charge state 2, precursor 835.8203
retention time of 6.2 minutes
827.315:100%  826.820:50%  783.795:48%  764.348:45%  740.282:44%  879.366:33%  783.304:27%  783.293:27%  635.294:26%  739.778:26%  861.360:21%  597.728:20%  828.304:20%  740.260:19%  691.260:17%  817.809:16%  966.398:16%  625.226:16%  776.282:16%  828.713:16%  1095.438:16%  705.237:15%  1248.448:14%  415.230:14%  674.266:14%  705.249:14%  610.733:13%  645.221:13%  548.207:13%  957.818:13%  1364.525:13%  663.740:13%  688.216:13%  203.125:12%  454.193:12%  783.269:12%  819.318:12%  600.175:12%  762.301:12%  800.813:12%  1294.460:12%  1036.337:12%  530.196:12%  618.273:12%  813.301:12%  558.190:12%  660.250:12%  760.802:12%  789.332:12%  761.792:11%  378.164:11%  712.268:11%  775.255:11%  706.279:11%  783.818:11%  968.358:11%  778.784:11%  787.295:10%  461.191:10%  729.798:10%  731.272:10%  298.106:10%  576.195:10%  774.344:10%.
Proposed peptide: VMDDDESDEKEANSS (0.99)
Mods: none | Molecular formula: C63H99N17O34S | Calculated monoisotopic mass: 1669.6261 Da | Share of listed intensity explained: 45% | Bonds covered: 9 of 14 | Protein: NFU1 iron-sulfur cluster scaffold homolog, mitochondrial (Nfu1, Q9QZ23) | Organism: Mus musculus | Residues the ladder does not order: V1-D5, K10-E11
Ion assignments:
a2 203.125
y4 378.164
b5-H2O 558.190
b5 576.195
y6-NH3 618.273
y6 635.294
b6 705.237
b13-NH3++ 731.272
b13++ 739.778
b13++ iso1 740.282
y7 764.348
b14++ 783.304
parent-H2O++ 826.820
parent-NH3++ 827.315
y8-H2O 861.360
y8 879.366
y9 966.398
b9 1036.337
y10 1095.438
b12 1364.525

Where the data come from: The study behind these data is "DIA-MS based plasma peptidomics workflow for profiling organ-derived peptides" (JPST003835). Material from Mus musculus was analysed. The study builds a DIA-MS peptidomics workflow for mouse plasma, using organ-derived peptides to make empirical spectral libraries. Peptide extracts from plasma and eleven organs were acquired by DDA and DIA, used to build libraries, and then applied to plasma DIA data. Conditions of this sample: material: liver; extract: endogenous peptide extract. Note that the peptides were measured with no protease digestion. Instrument: timsTOF HT.